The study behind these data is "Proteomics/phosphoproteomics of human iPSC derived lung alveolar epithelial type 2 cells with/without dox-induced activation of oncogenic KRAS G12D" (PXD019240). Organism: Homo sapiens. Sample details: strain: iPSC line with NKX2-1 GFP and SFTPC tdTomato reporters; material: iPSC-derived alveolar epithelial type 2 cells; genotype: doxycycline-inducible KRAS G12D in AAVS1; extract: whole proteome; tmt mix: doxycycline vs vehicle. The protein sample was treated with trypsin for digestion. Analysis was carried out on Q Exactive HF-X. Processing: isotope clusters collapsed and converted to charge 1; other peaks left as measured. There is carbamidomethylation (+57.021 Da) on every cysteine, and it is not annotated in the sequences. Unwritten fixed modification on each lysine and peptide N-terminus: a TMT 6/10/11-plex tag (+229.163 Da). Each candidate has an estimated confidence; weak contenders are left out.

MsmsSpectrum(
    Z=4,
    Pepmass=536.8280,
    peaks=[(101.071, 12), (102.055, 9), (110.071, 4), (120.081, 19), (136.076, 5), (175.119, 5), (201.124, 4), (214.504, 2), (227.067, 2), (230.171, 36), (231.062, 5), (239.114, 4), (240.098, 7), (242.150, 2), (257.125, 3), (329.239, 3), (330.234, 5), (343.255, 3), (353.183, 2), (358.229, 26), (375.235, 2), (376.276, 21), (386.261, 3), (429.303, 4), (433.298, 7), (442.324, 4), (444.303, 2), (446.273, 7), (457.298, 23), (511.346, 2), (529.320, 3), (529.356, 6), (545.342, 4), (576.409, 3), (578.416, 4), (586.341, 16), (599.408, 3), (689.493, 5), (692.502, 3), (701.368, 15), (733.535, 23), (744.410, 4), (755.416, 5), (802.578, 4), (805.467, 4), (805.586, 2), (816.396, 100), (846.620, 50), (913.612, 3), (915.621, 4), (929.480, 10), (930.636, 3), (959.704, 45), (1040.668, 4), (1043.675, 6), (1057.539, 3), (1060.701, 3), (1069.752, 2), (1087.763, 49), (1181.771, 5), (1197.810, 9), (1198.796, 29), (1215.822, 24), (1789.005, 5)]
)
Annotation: y1 +K = 376.276; y2 +K = 733.535; y3 +L = 846.620; y4 +L = 959.704; y5 +Q = 1087.763; y6 +Q = 1215.822; b1 +Q = 358.229; b2 +V = 457.298; b3 +E = 586.341; b4 +D = 701.368; b5 +D = 816.396; b6 +I = 929.480; b7 +Q = 1057.539; y6-NH3 = 1198.796; a1 = 330.234; a2 = 429.303; int. DD = 231.062; int. IQ = 242.150; int. QQ = 257.125; Imm-Q = 101.071; Imm-E = 102.055; intact tag = 230.171
Hits: {"QVEDDIQQLLKK": "very strong"}
Precursor error: +0.4 ppm
Intensity explained: 74%
Backbone bonds with an ion: 11 of 11
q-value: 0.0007
Precursor neutral mass: 2143.283 Da
Order not shown by the fragments: none